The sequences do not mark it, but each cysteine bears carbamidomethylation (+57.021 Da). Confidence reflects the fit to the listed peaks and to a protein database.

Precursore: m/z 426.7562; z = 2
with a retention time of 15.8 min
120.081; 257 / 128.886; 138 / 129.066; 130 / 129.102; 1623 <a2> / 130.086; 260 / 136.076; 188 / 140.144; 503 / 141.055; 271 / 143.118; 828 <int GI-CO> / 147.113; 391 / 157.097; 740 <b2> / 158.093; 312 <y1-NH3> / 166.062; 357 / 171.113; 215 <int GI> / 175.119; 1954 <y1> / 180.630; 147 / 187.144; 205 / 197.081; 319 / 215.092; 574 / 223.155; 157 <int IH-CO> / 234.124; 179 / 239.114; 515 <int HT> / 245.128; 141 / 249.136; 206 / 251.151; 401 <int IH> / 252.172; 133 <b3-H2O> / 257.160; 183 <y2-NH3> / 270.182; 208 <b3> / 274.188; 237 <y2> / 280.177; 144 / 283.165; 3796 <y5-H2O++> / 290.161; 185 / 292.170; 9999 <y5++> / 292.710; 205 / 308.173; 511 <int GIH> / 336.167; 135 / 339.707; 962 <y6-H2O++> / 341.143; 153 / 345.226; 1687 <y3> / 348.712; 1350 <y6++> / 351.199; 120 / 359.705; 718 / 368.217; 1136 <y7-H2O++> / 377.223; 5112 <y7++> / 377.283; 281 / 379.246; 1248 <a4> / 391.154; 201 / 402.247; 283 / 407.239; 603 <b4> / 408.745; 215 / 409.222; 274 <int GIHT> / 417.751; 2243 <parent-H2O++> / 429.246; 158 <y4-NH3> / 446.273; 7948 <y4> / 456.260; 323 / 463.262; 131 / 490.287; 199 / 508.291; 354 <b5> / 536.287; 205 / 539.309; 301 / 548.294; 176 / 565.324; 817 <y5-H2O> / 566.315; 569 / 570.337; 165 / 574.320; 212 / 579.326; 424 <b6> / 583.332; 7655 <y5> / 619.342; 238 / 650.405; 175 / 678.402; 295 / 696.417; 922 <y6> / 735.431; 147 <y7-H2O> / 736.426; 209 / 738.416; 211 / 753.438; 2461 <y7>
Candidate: VGIHTAVR - tentative, 50%; VGLHTAVR - tentative, 50%
Precursor neutral mass: 851.498 Da

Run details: The protease here was trypsin. Spectra were acquired by HCD fragmentation; the instrument was LTQ Orbitrap Elite.